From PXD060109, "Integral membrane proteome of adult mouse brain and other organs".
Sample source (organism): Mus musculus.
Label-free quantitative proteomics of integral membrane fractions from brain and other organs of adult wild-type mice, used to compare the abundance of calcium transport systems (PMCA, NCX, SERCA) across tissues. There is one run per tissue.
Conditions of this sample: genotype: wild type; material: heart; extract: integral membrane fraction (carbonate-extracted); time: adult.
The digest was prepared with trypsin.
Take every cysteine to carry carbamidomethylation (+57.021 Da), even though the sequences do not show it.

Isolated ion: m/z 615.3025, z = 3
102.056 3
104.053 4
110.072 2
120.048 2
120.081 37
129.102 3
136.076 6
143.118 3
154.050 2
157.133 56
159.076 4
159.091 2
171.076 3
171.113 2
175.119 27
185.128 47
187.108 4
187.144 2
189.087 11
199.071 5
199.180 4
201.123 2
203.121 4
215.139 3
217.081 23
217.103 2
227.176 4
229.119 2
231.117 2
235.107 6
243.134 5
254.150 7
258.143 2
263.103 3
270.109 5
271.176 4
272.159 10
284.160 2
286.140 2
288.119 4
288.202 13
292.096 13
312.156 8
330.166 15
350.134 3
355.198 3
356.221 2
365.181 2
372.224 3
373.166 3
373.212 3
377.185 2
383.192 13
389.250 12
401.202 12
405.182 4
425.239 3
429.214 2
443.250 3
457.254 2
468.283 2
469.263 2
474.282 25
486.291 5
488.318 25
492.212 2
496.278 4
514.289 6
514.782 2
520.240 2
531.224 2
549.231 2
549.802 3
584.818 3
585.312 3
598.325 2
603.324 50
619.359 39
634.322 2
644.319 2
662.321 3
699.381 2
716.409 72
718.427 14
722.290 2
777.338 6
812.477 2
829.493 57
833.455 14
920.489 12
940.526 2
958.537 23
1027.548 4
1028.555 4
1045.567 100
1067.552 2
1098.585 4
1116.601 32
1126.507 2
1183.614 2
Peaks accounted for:
175.119  y1 +R
288.202  y2 +I
389.250  y3 +T
488.318  y4 +V
619.359  y5 +M
718.427  y6 +V
833.455  y7 +D
920.489  y8 +S
1067.552  y9 +F
292.096  b3 +SGM[Oxidation]
405.182  b4 +I
492.212  b5 +S
549.231  b6 +G
662.321  b7 +L
777.338  b8 +D
271.176  y2-NH3
372.224  y3-NH3
531.224  b6-H2O
377.185  a4
634.322  a7
258.143  int(ISG)
286.140  int(GLD)
350.134  int(DFS)
104.053  imm. M
120.081  imm. F
Sequences that fit:
- SGM[Oxidation]ISGLDFSDVMVTIR (0.99)
Chemical formula: C78H130N20O27S2
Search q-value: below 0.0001
Observed mass: 1842.886 Da
Probably mixed in: LASELLEWIR (2+, m/z 615.35): b2 185.128, b3 272.159, b4 401.202, y3 474.282, b5 514.289, y4 603.324, y5 716.409, y6 829.493, y7 958.537, y8 1045.567, y9 1116.601